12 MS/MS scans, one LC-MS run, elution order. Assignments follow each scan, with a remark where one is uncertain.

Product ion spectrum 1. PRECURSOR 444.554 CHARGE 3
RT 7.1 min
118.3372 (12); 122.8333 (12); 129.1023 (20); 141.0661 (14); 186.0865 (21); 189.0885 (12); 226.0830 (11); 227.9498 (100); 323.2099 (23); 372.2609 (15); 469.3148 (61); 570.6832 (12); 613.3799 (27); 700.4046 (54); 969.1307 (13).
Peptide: ANEDTTSGSPPKK
Confidence in the match: 90%
Calculated mass: 1330.6365 Da
Explained intensity: 48%
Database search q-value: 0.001
Fragment matches: 469.3148 is y4; 700.4046 is y7; 323.2099 is internal PPK; 186.0865 is b2; 129.1023 is y1-H2O; 372.2609 is y3

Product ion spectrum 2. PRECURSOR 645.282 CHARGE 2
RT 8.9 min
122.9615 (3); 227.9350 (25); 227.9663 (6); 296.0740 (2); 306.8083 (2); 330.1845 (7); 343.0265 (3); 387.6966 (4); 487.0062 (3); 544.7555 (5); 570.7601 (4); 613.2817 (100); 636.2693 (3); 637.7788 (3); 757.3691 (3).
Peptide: DDFAVESYESK
Confidence in the match: 60%
Fragment matches: 613.2817 is y5; 636.2693 is p-H2O++

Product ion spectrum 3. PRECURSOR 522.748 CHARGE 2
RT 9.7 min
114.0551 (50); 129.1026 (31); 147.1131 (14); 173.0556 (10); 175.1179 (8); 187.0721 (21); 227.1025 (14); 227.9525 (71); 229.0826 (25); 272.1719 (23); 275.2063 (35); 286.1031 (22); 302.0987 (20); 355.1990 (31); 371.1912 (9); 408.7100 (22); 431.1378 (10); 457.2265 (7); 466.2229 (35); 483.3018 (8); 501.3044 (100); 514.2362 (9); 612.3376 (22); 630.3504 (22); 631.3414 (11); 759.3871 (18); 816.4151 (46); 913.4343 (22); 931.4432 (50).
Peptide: [+42.0106]-ADGEEPEKK
Confidence in the match: 99%
Calculated mass: 1043.4771 Da
Explained intensity: 82%
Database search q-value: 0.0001
Fragment matches: 501.3044 is y4; 114.0551 is b1; 931.4432 is y8; 816.4151 is y7; 275.2063 is y2; 466.2229 is y8++; 355.1990 is internal PEK; 129.1026 is y1-H2O; 229.0826 is b2; 286.1031 is b3; 630.3504 is y5; 612.3376 is y5-H2O; 913.4343 is y8-H2O; 408.7100 is y7++; 187.0721 is internal GE; 302.0987 is internal DGE; 759.3871 is y6; 147.1131 is y1; 227.1025 is internal EP; 173.0556 is internal DG; 514.2362 is p-NH3++; 371.1912 is y6-H2O++

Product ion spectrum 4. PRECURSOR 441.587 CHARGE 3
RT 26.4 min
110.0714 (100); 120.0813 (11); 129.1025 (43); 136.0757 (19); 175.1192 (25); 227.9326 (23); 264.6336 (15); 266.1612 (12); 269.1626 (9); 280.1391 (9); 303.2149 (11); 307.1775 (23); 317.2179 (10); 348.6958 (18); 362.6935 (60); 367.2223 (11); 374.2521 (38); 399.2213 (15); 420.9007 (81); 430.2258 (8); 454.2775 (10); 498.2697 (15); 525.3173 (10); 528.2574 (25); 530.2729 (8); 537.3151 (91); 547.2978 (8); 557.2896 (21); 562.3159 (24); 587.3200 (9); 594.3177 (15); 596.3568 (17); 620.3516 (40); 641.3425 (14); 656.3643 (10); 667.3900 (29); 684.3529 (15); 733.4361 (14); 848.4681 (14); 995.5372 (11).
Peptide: KLDEAVAAAHLGK
Confidence in the match: 99%
Calculated mass: 1321.7354 Da
Explained intensity: 27%
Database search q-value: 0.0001
Fragment matches: 110.0714 is immonium H; 129.1025 is y1-H2O; 667.3900 is y7; 557.2896 is b5; 596.3568 is y6; 454.2775 is y4; 656.3643 is b6; 317.2179 is y3; 525.3173 is y5; 280.1391 is internal AAH

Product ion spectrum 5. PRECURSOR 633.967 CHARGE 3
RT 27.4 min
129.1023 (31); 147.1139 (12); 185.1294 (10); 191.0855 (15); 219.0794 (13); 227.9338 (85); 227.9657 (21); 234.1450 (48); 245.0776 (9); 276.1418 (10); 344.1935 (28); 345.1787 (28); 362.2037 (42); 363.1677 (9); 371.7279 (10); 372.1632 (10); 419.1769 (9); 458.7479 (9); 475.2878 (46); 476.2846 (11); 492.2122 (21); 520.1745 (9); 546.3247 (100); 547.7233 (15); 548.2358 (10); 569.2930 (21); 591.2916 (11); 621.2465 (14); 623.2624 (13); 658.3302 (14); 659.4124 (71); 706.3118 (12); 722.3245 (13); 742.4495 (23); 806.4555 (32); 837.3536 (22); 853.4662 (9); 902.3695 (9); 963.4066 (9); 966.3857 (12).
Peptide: MSM[+15.9949]KEVDEQM[+15.9949]LAIQSK
Confidence in the match: 75%
Alternatives: M[+15.9949]SMKEVDEQM[+15.9949]LAIQSK 25%
Fragment matches (best match): 546.3247 is y5; 659.4124 is y6; 234.1450 is y2; 475.2878 is y4; 362.2037 is y3; 806.4555 is y7; 129.1023 is y1-H2O; 345.1787 is y3-NH3; 344.1935 is y3-H2O; 742.4495 is y7-CH4SO; 837.3536 is b7; 492.2122 is internal SM[+15.9949]KE; 547.7233 is b9++; 191.0855 is a2; 621.2465 is b10++; 219.0794 is b2; 722.3245 is b6; 623.2624 is b5; 966.3857 is b8; 147.1139 is y1; 185.1294 is internal LA; 520.1745 is internal DEQM[+15.9949]; 245.0776 is internal DE; 363.1677 is internal SM[+15.9949]K; 419.1769 is b7++; 458.7479 is y8-H2O++

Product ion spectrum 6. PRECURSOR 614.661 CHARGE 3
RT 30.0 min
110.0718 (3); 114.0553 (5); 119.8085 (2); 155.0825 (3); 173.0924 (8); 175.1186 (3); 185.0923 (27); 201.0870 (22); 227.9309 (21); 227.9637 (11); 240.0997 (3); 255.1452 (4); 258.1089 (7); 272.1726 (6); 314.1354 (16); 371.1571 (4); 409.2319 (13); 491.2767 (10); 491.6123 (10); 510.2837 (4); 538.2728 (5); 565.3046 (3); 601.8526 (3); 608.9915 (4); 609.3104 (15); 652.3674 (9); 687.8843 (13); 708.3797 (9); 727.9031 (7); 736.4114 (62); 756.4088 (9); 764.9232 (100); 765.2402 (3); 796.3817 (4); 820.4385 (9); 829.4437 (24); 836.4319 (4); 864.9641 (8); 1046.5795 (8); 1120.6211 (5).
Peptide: [+42.0106]-AAEGPATRPIQVAEHPR
Confidence in the match: 99%
Calculated mass: 1840.9544 Da
Explained intensity: 85%
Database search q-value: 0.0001
Fragment matches: 764.9232 is y14++; 736.4114 is y13++; 185.0923 is b2; 829.4437 is y15++; 201.0870 is internal AE; 314.1354 is b3; 609.3104 is y5; 409.2319 is y3; 687.8843 is y12++; 756.4088 is y14-NH3++; 652.3674 is y11++; 820.4385 is y15-H2O++; 708.3797 is y6; 1046.5795 is y9; 864.9641 is y16++; 173.0924 is internal AT; 727.9031 is y13-NH3++; 258.1089 is internal AEG; 272.1726 is y2; 538.2728 is y4; 114.0553 is b1; 255.1452 is y2-NH3; 836.4319 is y7; 371.1571 is b4; 510.2837 is y14+++; 155.0825 is internal GP; 240.0997 is internal AEG-H2O; 175.1186 is y1; 110.0718 is immonium H

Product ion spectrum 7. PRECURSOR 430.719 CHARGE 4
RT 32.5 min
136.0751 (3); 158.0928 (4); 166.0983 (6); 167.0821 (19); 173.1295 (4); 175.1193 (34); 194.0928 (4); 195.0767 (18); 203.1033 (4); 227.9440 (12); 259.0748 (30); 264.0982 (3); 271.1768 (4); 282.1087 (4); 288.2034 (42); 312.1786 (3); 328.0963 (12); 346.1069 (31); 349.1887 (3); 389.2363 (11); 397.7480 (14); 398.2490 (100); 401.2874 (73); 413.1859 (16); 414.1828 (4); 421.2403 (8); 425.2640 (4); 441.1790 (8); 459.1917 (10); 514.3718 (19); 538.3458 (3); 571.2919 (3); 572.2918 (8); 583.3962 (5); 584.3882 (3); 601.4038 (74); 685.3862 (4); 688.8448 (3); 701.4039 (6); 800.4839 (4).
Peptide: ITEYM[+15.9949]EHVYLIHR
Confidence in the match: 90%
Calculated mass: 1718.8450 Da
Explained intensity: 10%
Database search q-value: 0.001
Fragment matches: 175.1193 is y1; 701.4039 is y5; 800.4839 is y6; 158.0928 is y1-NH3; 425.2640 is y3; 538.3458 is y4; 312.1786 is y2; 688.8448 is y10++; 136.0751 is immonium Y

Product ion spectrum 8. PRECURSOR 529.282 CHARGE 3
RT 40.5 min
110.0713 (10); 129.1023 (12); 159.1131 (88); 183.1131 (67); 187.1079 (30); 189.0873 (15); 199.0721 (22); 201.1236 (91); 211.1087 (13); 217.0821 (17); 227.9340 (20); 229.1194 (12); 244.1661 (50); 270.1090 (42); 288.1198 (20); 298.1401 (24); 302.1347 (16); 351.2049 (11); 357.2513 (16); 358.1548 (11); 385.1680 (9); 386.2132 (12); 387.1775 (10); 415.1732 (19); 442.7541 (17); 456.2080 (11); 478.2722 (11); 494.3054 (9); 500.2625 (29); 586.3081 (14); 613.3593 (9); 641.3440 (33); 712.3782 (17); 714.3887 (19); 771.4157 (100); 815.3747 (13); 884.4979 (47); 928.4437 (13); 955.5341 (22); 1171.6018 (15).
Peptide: EVSVDTALGGYHLPK
Confidence in the match: 99%
Calculated mass: 1584.8148 Da
Explained intensity: 75%
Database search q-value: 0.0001
Fragment matches: 771.4157 is y7; 201.1236 is a2; 159.1131 is internal VS-CO; 244.1661 is y2; 884.4979 is y8; 270.1090 is internal DTA-H2O; 187.1079 is internal VS; 298.1401 is b3-H2O; 199.0721 is internal DT-H2O; 955.5341 is y9; 288.1198 is internal DTA; 415.1732 is internal GGYH; 714.3887 is y6; 217.0821 is internal DT; 442.7541 is y8++; 302.1347 is internal SVD; 357.2513 is y3; 1171.6018 is y11; 189.0873 is internal DT-CO; 586.3081 is y11++; 211.1087 is b2-H2O; 229.1194 is b2; 386.2132 is y7++; 129.1023 is y1-H2O; 478.2722 is y9++; 110.0713 is immonium H; 494.3054 is y4

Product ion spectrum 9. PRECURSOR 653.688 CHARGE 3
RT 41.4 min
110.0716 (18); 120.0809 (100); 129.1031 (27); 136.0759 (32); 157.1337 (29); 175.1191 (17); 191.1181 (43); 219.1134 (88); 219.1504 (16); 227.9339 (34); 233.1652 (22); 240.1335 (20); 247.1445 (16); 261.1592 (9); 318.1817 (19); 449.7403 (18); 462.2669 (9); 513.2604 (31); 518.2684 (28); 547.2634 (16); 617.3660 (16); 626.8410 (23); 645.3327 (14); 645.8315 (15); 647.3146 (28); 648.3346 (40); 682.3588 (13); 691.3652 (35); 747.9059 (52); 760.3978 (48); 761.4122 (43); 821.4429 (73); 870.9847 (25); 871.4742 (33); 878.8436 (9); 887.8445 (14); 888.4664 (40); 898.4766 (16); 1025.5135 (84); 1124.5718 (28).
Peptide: FAVFIEKVHQLETQNR
Confidence in the match: 99%
Calculated mass: 1958.0374 Da
Explained intensity: 66%
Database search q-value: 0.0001
Fragment matches: 120.0809 is immonium F; 219.1134 is b2; 1025.5135 is y8; 821.4429 is y13++; 747.9059 is y12++; 760.3978 is y6; 191.1181 is a2; 691.3652 is y11++; 513.2604 is y8++; 647.3146 is y5; 518.2684 is y4; 1124.5718 is y9; 870.9847 is y14++; 626.8410 is y10++; 233.1652 is internal FI-CO; 318.1817 is b3; 110.0716 is immonium H; 175.1191 is y1; 219.1504 is internal VF-CO; 247.1445 is internal VF; 682.3588 is y11-H2O++; 261.1592 is internal FI

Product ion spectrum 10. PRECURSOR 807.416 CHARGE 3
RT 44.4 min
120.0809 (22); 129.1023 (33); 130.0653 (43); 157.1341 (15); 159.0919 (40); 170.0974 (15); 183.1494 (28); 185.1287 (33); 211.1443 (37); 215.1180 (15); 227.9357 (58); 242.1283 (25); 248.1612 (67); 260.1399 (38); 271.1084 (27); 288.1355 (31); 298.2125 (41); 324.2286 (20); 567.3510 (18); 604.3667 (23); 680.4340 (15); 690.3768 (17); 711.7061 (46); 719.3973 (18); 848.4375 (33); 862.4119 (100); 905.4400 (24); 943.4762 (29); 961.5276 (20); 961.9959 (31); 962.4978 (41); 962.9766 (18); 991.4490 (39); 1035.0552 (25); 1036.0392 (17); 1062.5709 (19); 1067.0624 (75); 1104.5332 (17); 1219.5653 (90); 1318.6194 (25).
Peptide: WTPIIKDIM[+15.9949]EDTIEDKLDTK
Confidence in the match: 90%
Calculated mass: 2419.2192 Da
Explained intensity: 46%
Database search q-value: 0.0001
Fragment matches: 1067.0624 is y18++; 248.1612 is y2; 711.7061 is y18+++; 962.4978 is y16++ iso1; 159.0919 is immonium W; 260.1399 is a2; 848.4375 is y7; 129.1023 is y1-H2O; 288.1355 is b2; 961.9959 is y16++; 1035.0552 is y18-CH4SO++; 905.4400 is y15++; 604.3667 is y5; 324.2286 is internal PII; 961.5276 is y8; 1062.5709 is y9; 719.3973 is y6; 567.3510 is internal PIIKD; 680.4340 is internal PIIKDI

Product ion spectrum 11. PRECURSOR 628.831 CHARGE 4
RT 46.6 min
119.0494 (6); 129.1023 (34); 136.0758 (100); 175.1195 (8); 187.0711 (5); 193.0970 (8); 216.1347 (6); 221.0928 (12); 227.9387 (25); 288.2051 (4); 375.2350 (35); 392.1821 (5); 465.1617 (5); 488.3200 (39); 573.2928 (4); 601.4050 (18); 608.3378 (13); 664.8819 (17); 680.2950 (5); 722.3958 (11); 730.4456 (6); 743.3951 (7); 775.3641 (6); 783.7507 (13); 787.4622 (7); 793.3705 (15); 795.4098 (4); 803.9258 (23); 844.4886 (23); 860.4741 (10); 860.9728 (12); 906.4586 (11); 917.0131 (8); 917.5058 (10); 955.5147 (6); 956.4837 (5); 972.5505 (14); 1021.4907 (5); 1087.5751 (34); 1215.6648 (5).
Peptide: YGEDSKLIYDLKDQGGELLSLR
Confidence in the match: 99%
Calculated mass: 2511.2857 Da
Explained intensity: 83%
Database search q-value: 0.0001
Fragment matches: 136.0758 is immonium Y; 488.3200 is y4; 375.2350 is y3; 1087.5751 is y10; 803.9258 is y14++; 844.4886 is y8; 601.4050 is y5; 664.8819 is y12++; 793.3705 is b7; 972.5505 is y9; 783.7507 is y21+++; 608.3378 is y11++; 221.0928 is b2; 860.9728 is y15++ iso1; 722.3958 is y13++; 906.4586 is b8; 860.4741 is y15++; 175.1195 is y1; 193.0970 is a2; 917.0131 is y16++; 787.4622 is y7; 955.5147 is y9-NH3; 216.1347 is internal SK; 775.3641 is b7-H2O; 730.4456 is y6; 465.1617 is b4; 680.2950 is b6; 187.0711 is internal GE; 1215.6648 is y11; 392.1821 is internal IYD; 795.4098 is y14-NH3++; 288.2051 is y2

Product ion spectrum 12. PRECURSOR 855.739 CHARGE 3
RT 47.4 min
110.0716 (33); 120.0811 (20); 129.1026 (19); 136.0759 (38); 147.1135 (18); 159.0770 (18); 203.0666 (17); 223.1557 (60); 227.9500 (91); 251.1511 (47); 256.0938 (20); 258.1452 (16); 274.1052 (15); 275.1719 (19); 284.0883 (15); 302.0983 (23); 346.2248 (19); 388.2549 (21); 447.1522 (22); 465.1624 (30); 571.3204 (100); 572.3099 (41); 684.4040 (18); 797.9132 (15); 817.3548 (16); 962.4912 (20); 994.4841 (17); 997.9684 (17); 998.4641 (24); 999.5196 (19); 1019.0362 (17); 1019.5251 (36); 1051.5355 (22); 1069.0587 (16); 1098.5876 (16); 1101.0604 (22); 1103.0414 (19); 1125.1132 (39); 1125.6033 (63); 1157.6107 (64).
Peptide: ASDSPIDLFC[+57.0215]GHFTGDASDAIIQK
Confidence in the match: 90%
Calculated mass: 2564.1853 Da
Explained intensity: 24%
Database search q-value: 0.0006
Fragment matches: 110.0716 is immonium H; 998.4641 is y18++ iso1; 388.2549 is y3; 256.0938 is b3-H2O; 120.0811 is immonium F; 275.1719 is y2; 1103.0414 is y20++; 129.1026 is y1-H2O; 999.5196 is y10-H2O; 147.1135 is y1; 159.0770 is b2; 997.9684 is y18++; 258.1452 is y2-NH3; 274.1052 is b3

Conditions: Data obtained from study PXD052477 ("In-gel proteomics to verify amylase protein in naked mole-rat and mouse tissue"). The study's record names Mus musculus and Heterocephalus glaber. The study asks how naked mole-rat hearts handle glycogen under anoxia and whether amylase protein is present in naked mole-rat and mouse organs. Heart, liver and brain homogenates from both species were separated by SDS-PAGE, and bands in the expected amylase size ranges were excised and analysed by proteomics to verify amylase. Tissue homogenized in RIPA, SDS-PAGE, gel bands (22-65 kDa) excised, reduced, alkylated, trypsin digested, StageTip cleanup; nanoLC C18 on Orbitrap Exploris 480 with FAIMS (-40/-60 V), DDA top 12. Recorded for this sample: extract: in-gel tryptic digest. Proteolysis: trypsin. MS2 spectra: HCD, acquired on Orbitrap Exploris 480.